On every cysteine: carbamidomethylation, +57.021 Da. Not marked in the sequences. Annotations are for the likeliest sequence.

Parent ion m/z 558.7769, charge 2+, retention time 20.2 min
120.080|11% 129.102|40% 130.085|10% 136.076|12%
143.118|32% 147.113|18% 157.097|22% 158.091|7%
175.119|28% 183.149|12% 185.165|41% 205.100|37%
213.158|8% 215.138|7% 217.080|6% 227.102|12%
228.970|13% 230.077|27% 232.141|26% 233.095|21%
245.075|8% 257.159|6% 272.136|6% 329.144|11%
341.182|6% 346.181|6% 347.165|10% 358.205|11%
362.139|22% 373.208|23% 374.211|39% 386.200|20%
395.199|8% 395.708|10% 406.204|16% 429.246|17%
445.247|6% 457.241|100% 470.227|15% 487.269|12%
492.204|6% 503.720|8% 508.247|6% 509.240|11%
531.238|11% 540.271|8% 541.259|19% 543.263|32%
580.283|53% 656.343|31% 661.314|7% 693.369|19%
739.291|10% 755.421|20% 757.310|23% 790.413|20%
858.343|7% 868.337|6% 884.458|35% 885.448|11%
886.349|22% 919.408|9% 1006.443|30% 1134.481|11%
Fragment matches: a2 205.100, y8 884.458, y5 543.263, y6 656.343, y1 175.119, b3 362.139, b2 233.095, y7 755.421, y4 406.204, y1-NH3 158.091, y9^2 508.247, y5^2 272.136
Putative IDs:
1. TMEVIHSGSR: 99%
Modified residues: none | Formula: C45H77N15O16S | Calculated monoisotopic mass: 1115.5393 Da | Precursor mass error: -0.1 ppm | Matched intensity: 23% | Backbone bonds with an ion: 7 of 9 | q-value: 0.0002 | Measured neutral mass: 1115.539 Da

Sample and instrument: Digestion was done with trypsin. Tandem mass spectra were obtained on Orbitrap Exploris 480 by means of HCD fragmentation.